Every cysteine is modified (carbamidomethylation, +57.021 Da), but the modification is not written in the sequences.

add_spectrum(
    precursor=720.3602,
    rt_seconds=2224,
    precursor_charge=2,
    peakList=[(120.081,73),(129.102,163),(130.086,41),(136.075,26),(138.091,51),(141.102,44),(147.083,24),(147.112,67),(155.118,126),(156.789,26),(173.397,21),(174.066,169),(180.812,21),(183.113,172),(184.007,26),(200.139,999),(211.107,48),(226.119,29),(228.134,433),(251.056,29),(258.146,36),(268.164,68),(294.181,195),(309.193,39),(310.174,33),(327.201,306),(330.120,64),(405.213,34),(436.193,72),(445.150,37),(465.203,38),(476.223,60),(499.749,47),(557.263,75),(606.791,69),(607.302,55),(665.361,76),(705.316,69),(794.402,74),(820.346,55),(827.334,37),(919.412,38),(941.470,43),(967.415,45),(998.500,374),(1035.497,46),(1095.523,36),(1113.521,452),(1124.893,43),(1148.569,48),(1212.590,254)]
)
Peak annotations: 147.112 -> y1 +K, 294.181 -> y2 +F, 665.361 -> y5 +NKE, 794.402 -> y6 +E, 941.470 -> y7 +F, 998.500 -> y8 +G, 499.749 -> y8^2+, 1113.521 -> y9 +D, 557.263 -> y9^2+, 1212.590 -> y10 +V, 606.791 -> y10^2+, 228.134 -> b2 +NL, 327.201 -> b3 +V, 129.102 -> y1-H2O, 130.086 -> y1-NH3, 405.213 -> y3-H2O, 211.107 -> b2-NH3, 309.193 -> b3-H2O, 310.174 -> b3-NH3, 200.139 -> a2, 258.146 -> int(KE), 120.081 -> immonium F
Rank 1: NLVDGFENKEFK
Posterior probability: 0.99
Modifications: none
Calculated monoisotopic mass: 1438.7092 Da
Backbone bonds with an ion: 8 of 11
Protein: Protein FAM200C (FAM200C, Q8IZ13)
Observed mass: 1438.706 Da

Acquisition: Organism(s): Homo sapiens. Frag. method: HCD.